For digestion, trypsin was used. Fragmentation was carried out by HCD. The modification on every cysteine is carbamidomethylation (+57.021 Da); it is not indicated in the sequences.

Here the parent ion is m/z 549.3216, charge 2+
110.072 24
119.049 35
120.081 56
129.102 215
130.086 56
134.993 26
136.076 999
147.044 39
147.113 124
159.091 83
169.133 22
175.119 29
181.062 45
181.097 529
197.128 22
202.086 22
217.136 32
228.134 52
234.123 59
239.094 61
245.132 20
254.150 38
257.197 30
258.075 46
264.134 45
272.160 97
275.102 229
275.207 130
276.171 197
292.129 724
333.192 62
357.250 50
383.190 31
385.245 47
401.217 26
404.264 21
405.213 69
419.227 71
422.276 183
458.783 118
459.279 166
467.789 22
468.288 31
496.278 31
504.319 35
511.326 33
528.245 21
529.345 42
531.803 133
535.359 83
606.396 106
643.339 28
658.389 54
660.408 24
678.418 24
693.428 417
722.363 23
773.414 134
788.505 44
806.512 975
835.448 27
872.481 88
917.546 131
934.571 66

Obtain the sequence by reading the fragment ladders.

The precursor at m/z 549.3216, charge 2+, has a neutral mass of 1096.629 Da.

y ladder as read from the C-terminus, with water plus a proton (19.018) as the base:
y1 147.113: +128.095 = K
y2 275.207: +128.094 = K
y3 422.276: +147.069 = F
y4 535.359: +113.083 = L/I
y5 606.396: +71.037 = A
y6 693.428: +87.032 = S
y7 806.512: +113.084 = L/I
y8 934.571: +128.059 = Q
Subtract the last y ion from the whole peptide (MH+): 163.06 = Y

b ions read from the N-terminal end; the starting point is a proton (1.007):
b2 292.129: +291.122 = a gap consistent with Q + Y
b3 405.213: +113.084 = L/I

Assigned peptide YQLSAIFKK, theoretical mass 1096.628 Da. The masses do not tell L from I, so that choice is not read from the ladders.

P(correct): 0.99
Identified fragments: 120.081 -> immonium F, 129.102 -> y(1)-H2O, 130.086 -> y(1)-NH3, 136.076 -> immonium Y, 147.113 -> y(1), 254.150 -> int. LSA-H2O, 257.197 -> y(2)-H2O, 264.134 -> a(2), 272.160 -> int. LSA, 275.102 -> b(2)-NH3, 275.207 -> y(2), 276.171 -> int. FK, 292.129 -> b(2), 385.245 -> int. LSAI, 404.264 -> y(3)-H2O, 405.213 -> b(3), 419.227 -> int. SAIF, 422.276 -> y(3), 458.783 -> y(8)-H2O++, 459.279 -> y(8)-NH3++, 467.789 -> y(8)++, 535.359 -> y(4), 606.396 -> y(5), 693.428 -> y(6), 788.505 -> y(7)-H2O, 806.512 -> y(7), 917.546 -> y(8)-NH3, 934.571 -> y(8)